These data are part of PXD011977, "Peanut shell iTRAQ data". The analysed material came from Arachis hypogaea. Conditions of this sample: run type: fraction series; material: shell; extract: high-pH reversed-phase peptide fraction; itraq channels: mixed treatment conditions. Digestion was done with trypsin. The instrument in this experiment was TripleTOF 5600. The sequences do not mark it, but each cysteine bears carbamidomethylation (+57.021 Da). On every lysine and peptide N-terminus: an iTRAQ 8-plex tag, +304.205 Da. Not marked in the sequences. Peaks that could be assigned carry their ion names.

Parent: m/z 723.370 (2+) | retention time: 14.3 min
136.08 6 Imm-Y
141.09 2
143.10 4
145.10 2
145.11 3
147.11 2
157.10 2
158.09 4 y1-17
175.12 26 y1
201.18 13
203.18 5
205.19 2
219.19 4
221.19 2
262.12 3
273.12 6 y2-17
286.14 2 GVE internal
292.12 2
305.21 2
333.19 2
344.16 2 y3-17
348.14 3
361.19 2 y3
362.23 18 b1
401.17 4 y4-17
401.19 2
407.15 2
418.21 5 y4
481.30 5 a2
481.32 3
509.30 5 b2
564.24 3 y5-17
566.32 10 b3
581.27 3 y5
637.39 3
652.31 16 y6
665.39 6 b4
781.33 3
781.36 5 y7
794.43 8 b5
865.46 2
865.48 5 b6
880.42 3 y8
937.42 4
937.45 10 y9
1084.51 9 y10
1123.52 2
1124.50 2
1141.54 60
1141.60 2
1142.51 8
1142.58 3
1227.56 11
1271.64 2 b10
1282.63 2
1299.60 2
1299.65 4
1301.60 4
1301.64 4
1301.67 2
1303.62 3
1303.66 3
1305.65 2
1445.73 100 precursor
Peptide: GFGVEAYGADR
Confidence in the match: near certain
Other contenders: none
Mods: only the fixed ones; Elemental formula: C57[13C]7H96N17[15N]O20; Matched intensity: 58%; Bond coverage: 9 of 10; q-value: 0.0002; Source protein: Pyruvate dehydrogenase E1 component subunit alpha (Ahy_A03g011010, A0A444ZV61); Taxon: Arachis hypogaea; Measured neutral mass: 1444.725 Da; Order taken from the database: A9-D10